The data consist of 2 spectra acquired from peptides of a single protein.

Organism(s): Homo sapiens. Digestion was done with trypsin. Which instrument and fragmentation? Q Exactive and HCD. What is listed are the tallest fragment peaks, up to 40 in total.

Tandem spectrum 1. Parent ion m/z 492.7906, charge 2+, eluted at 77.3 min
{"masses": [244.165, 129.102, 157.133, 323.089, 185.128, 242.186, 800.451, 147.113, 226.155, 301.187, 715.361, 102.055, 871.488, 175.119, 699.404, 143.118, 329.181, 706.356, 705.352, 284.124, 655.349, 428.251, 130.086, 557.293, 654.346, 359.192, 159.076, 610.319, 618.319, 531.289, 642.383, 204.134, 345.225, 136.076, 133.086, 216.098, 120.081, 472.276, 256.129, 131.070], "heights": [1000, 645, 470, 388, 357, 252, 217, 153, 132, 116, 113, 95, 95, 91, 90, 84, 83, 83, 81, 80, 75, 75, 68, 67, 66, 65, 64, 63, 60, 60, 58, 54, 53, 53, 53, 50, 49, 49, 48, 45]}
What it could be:
1. IATGGIIDPK (confidence 99%)
Fragment assignments:
  129.10 y1-18
  130.09 y1-17
  147.11 y1
  157.13 a2
  159.08 internal-TG
  185.13 b2
  216.10 internal-TGG
  226.16 y2-18
  244.17 y2
  329.18 internal-TGGI
  359.19 y3
  472.28 y4
  642.38 y6
  699.40 y7
  800.45 y8
  871.49 y9

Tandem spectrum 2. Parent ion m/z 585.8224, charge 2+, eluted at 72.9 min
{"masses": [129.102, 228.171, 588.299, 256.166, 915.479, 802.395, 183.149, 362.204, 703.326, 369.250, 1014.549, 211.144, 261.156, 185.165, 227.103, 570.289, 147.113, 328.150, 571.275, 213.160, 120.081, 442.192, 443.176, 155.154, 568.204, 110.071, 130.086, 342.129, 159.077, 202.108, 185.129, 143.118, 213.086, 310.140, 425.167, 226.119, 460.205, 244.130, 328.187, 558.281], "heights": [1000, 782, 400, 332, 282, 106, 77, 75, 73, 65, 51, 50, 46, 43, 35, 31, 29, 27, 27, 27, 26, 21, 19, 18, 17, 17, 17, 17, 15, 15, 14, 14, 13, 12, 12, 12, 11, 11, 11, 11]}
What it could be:
1. (cam)-VVIVDPETNK (confidence 90%)
Fragment assignments:
  129.10 a1
  130.09 y1-17
  147.11 y1
  185.17 internal-VI-28
  213.09 internal-DP
  213.16 internal-VI
  227.10 internal-PE
  228.17 a2
  244.13 y2-17
  256.17 b2
  261.16 y2
  310.14 internal-PET-18
  328.15 internal-PET
  328.19 internal-IVD
  342.13 internal-DPE
  362.20 y3
  369.25 b3
  442.19 internal-PETN
  443.18 internal-DPET
  570.29 y5-18
  571.28 y5-17
  588.30 y5
  703.33 y6
  802.40 y7
  915.48 y8
  1014.55 y9

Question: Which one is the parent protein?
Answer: Desmoplakin (DSP, P15924).